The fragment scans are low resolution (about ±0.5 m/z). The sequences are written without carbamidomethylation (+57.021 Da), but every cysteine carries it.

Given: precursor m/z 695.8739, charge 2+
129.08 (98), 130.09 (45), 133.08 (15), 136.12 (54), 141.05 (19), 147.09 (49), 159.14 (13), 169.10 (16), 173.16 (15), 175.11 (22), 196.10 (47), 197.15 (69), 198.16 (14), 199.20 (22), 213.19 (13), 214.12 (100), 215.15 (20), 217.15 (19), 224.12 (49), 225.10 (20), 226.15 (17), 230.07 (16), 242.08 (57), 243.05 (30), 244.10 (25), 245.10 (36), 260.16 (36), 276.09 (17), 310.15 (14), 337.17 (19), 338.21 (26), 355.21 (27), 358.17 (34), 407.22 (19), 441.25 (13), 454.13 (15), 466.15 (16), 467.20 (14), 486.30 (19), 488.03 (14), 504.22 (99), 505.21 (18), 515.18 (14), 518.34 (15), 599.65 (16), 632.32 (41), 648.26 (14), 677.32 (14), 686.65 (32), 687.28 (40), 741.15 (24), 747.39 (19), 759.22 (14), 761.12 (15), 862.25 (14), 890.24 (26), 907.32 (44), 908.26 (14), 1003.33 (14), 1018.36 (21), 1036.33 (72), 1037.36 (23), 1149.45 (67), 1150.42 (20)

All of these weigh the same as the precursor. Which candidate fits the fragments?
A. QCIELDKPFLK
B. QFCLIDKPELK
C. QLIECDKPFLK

Best fit: C
Ion types: b and y; matched: 7 for A, 5 for B and 14 for C.

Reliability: 99%
Matched peaks:
y1-H2O	129.08
y1	147.09
a2	214.12
b2-H2O	224.12
b2	242.08
y2	260.16
b3-H2O	337.17
b3-NH3	338.21
b3	355.21
y3	407.22
y7^2	454.13
b4-H2O	466.15
y4-H2O	486.30
y4	504.22
y4+i	505.21
y5	632.32
prec-H2O^2	686.65
b6-H2O	741.15
y6	747.39
b6	759.22
y7	907.32
y7+i	908.26
y8-H2O	1018.36
y8	1036.33
y8+i	1037.36
y9	1149.45
y9+i	1150.42